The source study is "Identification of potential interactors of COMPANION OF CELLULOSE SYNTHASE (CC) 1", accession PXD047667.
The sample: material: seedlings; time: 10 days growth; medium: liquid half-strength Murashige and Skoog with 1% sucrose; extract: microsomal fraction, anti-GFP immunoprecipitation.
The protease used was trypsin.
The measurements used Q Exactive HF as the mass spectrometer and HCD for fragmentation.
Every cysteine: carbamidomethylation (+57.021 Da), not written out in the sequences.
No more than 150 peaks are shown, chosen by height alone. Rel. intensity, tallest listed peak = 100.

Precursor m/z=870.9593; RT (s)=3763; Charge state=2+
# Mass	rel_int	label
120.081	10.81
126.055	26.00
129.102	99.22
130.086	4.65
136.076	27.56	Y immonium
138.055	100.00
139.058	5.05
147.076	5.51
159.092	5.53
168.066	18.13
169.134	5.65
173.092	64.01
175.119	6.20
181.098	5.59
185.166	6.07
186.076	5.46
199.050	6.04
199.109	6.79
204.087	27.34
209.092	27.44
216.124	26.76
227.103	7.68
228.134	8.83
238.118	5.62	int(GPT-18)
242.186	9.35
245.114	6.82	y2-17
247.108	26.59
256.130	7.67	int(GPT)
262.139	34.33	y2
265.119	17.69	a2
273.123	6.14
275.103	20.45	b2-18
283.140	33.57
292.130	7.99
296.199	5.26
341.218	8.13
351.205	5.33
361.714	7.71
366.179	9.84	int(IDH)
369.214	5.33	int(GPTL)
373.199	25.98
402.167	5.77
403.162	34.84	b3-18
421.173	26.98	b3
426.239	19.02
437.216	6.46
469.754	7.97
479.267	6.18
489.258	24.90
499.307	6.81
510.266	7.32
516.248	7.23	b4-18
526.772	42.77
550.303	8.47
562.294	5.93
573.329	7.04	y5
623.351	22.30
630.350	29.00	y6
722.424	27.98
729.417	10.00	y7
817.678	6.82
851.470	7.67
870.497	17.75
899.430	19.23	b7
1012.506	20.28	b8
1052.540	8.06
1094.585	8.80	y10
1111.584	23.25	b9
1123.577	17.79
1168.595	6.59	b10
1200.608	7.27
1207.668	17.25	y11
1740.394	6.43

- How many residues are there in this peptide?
  The peptide is 15 residues long.

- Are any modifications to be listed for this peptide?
  No, none.

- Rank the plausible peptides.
  * EYQIIDHLVGPTLKD 99%

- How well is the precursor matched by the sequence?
  The calculated m/z comes out at 870.9620, for an error of -3.1 ppm.

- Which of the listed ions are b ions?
  b3, b7, b8, b9 and b10.

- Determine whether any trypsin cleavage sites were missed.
  1, namely after K14.

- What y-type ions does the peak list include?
  y2, y5, y6, y7, y10 and y11.